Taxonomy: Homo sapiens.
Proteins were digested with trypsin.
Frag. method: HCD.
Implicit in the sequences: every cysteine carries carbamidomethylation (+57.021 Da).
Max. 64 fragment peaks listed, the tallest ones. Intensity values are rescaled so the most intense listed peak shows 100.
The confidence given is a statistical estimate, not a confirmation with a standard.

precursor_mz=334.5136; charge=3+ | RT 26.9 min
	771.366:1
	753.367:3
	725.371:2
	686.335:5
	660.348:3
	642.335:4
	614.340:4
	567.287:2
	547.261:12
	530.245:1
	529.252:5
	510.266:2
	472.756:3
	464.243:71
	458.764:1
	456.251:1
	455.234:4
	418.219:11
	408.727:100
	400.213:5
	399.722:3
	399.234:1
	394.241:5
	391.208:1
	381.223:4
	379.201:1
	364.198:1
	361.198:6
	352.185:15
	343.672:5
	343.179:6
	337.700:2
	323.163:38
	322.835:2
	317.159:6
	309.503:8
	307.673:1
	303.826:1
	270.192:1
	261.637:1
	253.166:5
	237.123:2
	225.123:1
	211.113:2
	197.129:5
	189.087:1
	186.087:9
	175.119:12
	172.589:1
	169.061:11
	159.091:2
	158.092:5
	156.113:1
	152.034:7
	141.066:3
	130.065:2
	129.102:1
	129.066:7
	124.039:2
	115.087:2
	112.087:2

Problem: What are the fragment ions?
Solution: 112.09 R-NH3 immonium; 158.09 a(2); 159.09 W immonium; 169.06 b(2)-NH3; 172.59 y(2)-NH3²⁺; 175.12 y(1); 186.09 b(2); 270.19 internal-LR; 343.18 y(5)-H2O²⁺; 343.67 y(5)-NH3²⁺; 352.19 y(5)²⁺; 361.20 y(2); 381.22 internal-LRE-H2O; 399.23 internal-LRE; 399.72 y(6)-H2O²⁺; 400.21 y(6)-NH3²⁺; 408.73 y(6)²⁺; 418.22 y(3); 464.24 y(7)-NH3²⁺; 472.76 y(7)²⁺; 529.25 y(4)-H2O; 547.26 y(4); 567.29 b(5)-NH3; 686.34 y(5)-NH3

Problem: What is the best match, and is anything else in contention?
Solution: GQLREGWR
Certainty: confident, 99%

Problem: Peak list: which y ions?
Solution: y1, y2, y3, y4, y5, y6 and y7.

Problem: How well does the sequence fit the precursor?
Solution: From the calculated m/z, 334.5140, an error of -1.3 ppm follows.

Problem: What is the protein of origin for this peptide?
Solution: Cytoplasmic phosphatidylinositol transfer protein 1 (PITPNC1, Q9UKF7), residues 167 to 174.

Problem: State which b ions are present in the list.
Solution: b2.